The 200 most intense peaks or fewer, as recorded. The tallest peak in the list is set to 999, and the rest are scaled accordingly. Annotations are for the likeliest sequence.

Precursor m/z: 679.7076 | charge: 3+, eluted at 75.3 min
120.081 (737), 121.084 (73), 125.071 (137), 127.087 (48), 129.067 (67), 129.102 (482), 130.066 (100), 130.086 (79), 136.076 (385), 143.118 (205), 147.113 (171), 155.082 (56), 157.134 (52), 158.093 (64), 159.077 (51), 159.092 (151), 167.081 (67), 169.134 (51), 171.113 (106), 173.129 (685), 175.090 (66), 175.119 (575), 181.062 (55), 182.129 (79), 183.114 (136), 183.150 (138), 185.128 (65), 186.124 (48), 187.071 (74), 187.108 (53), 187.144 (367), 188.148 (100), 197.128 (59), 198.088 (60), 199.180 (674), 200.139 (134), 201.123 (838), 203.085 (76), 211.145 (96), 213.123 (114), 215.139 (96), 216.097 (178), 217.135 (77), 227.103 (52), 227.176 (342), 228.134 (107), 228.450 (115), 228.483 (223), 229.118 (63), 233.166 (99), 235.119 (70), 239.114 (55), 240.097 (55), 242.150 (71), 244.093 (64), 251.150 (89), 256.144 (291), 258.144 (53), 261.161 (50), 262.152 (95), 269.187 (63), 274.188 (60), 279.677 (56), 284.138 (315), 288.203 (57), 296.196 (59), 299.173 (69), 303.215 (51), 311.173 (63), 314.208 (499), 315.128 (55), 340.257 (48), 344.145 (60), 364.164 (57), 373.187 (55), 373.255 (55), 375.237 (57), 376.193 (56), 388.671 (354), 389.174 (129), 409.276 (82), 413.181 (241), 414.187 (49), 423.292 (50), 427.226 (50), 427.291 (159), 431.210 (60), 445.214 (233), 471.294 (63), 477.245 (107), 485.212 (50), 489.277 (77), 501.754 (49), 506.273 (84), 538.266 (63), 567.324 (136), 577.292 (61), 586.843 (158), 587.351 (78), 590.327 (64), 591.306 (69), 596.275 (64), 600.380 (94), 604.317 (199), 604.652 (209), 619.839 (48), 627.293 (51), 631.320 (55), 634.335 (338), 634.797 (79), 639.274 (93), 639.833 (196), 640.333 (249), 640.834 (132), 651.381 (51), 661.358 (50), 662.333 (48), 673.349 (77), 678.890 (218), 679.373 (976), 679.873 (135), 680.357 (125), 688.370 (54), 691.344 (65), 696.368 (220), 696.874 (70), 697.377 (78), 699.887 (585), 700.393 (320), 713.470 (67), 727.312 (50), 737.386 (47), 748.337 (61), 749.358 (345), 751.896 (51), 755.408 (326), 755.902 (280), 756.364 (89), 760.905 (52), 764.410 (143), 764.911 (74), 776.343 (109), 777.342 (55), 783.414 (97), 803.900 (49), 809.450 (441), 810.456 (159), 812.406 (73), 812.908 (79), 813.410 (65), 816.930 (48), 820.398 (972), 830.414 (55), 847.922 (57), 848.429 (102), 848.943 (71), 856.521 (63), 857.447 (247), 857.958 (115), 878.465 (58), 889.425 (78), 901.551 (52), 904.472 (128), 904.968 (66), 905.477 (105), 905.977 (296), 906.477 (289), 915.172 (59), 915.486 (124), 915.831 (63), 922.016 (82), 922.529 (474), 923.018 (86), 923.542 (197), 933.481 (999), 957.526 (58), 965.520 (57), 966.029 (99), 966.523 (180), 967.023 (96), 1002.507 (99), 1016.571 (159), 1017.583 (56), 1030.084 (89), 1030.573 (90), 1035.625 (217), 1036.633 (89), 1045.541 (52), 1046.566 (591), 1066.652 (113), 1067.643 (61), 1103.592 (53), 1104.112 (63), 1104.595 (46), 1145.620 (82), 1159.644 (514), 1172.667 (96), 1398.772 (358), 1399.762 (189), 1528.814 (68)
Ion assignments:
- 175.12: y1
- 303.22: y2
- 567.32: y4
- 696.37: y5
- 809.45: y6
- 922.53: y7
- 1035.63: y8
- 1172.67: y9
- 586.84: y9^2
- 1398.77: y11
- 699.89: y11^2
- 764.41: y12^2
- 857.45: y13^2
- 905.98: y14^2
- 604.32: y14^3
- 227.18: b2
- 1002.51: b8
- 501.75: b8^2
- 158.09: y1-17
- 755.41: y12-18^2
- 848.94: y13-17^2
- 199.18: a2
- 340.26: LIL internal
- 364.16: PEH internal
- 413.18: PWE internal
- 477.25: PEHL internal
- 590.33: PEHLI internal
- 639.27: PWEPE internal
- 136.08: imm(Y)
- 159.09: imm(W)
- 414.19: PWE internal+i
- 604.65: y14^3+i
- 697.38: y5+i
- 700.39: y11^2+i
- 764.91: y12^2+i
- 810.46: y6+i
- 906.48: y14^2+i
- 1036.63: y8+i
Ranked matches:
1. ILPWEPEHLILEYTKR (99%)
Modifications: none
Molecular formula: C97H149N23O25
Theoretical neutral mass: 2036.1095 Da
Mass error: -4.2 ppm
Matched intensity: 27%
Species: Homo sapiens
Measured neutral mass: 2036.101 Da
Order taken from the database: P6-E7, Y13-T14
Likely also present: TVLLLADQMISR (2+), giving b2 201.12, y2 262.15, b3 314.21, y3 375.24, b4 427.29, y4 506.27, y5 634.34, y6 749.36, y7 820.40, y8 933.48, y9 1046.57, y10 1159.64

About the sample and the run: Material from Homo sapiens was analysed. Sample details: strain: HEK-293T; material: nuclear extract; extract: mNeonGreen-Trap immunoprecipitation. The peptides result from digestion with trypsin. Tandem mass spectra were obtained on Orbitrap Exploris 480 by means of HCD fragmentation.